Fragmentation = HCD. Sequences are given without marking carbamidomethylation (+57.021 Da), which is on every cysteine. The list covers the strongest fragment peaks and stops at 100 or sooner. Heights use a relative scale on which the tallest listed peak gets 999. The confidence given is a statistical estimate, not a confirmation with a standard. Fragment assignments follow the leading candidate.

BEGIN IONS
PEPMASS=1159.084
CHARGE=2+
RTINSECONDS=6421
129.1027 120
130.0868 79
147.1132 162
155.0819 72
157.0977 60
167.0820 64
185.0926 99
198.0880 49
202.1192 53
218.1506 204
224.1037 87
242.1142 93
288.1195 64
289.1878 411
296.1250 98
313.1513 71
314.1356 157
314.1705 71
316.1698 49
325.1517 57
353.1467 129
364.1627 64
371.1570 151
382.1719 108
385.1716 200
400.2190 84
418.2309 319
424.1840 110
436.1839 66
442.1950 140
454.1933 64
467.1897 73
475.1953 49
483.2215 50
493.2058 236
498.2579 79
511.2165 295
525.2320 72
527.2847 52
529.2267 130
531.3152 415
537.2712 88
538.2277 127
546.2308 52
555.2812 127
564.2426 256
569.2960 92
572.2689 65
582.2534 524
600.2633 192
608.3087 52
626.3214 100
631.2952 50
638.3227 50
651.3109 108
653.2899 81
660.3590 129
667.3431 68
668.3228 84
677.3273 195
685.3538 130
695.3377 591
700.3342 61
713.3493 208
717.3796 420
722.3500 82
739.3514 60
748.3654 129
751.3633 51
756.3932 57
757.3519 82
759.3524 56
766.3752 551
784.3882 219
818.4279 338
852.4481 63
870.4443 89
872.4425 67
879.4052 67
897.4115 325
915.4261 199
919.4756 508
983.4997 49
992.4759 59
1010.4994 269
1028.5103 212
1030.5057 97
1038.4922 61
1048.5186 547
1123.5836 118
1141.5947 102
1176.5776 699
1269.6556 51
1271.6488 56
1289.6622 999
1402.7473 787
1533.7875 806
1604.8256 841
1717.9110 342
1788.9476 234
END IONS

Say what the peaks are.
1289.6622 -> y12 | 1604.8256 -> y15 | 1533.7875 -> y14 | 1402.7473 -> y13 | 1176.5776 -> y11 | 695.3377 -> b8-H2O | 766.3752 -> b9-H2O | 1048.5186 -> y10 | 582.2534 -> b7-H2O | 919.4756 -> y9 | 717.3796 -> y7 | 531.3152 -> y5 | 289.1878 -> y3 | 1717.9110 -> y16 | 818.4279 -> y8 | 897.4115 -> b10-H2O | 418.2309 -> y4 | 511.2165 -> b6-H2O | 1010.4994 -> b11-H2O | 1788.9476 -> y17 | 784.3882 -> b9 | 1028.5103 -> b11 | 713.3493 -> b8 | 218.1506 -> y2 | 385.1716 -> int(PSEA) | 915.4261 -> b10 | 600.2633 -> b7 | 147.1132 -> y1 | 314.1356 -> int(PSE) | 371.1570 -> int(GPSE) | 529.2267 -> b6 | 685.3538 -> a8 | 660.3590 -> y6 | 129.1027 -> y1-H2O | 1123.5836 -> b12-H2O | 382.1719 -> b5-H2O | 1141.5947 -> b12 | 185.0926 -> int(PS) | 296.1250 -> int(PSE-H2O) | 1030.5057 -> y10-H2O | 242.1142 -> int(GPS) | 569.2960 -> int(PSEALA) | 224.1037 -> int(GPS-H2O) | 400.2190 -> y4-H2O | 130.0868 -> y1-NH3 | 498.2579 -> int(PSEAL) | 155.0819 -> int(GP) | 314.1705 -> int(EAL) | 313.1513 -> b4 | 572.2689 -> a7 | 288.1195 -> int(SEA) | 167.0820 -> int(PS-H2O) | 157.0977 -> int(PS-CO) | 756.3932 -> a9 | 1271.6488 -> y12-H2O | 1269.6556 -> b13 | 198.0880 -> b3-H2O | 316.1698 -> int(LAM)

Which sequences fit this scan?
1) GTGPSEALAMLLQETTGELEAAK: 0.98

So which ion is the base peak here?
Ion y12 is the peak at m/z 1289.6622: the last 12 residues (LQETTGELEAAK), charge 1+.

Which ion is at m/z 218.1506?
What appears at m/z 218.1506 is y2, namely the last 2 residues (AK), charge 1+.